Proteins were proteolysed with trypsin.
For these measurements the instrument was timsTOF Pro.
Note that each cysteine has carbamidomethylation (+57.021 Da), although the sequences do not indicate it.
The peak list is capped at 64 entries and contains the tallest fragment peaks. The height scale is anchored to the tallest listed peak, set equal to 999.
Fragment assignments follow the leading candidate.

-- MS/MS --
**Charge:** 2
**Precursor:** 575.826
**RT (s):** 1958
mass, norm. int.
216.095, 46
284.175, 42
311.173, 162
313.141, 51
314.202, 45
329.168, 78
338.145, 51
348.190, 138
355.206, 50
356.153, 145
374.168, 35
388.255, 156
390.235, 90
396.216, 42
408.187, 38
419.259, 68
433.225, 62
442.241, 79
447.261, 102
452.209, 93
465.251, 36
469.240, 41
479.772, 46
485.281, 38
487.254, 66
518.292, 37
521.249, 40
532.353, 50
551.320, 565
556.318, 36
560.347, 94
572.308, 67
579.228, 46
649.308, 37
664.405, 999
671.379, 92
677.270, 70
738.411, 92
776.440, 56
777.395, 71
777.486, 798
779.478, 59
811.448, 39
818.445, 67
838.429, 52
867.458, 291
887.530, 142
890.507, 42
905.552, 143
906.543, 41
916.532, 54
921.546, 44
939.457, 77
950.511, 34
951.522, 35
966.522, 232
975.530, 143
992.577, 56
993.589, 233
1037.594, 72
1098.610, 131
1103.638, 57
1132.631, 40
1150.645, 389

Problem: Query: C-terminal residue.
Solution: Lysine, symbol K.

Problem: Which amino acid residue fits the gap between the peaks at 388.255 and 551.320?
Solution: Observed 163.065, residue mass 163.063, matched to tyrosine (Y).

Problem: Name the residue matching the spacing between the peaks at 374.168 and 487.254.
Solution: The gap amounts to 113.086; the matching residue is leucine or isoleucine (L/I) at residue mass 113.084.

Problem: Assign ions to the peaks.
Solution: 388.255: y4, 551.320: y5, 664.405: y6, 777.486: y7, 905.552: y8, 992.577: y9, 374.168: b4, 487.254: b5, 356.153: b4-H2O, 469.240: b5-H2O, 1150.645: parent, 348.190: internal-LYA, 447.261: internal-LYAV

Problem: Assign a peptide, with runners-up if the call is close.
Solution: {"GTSQILYAVAK": "99%"}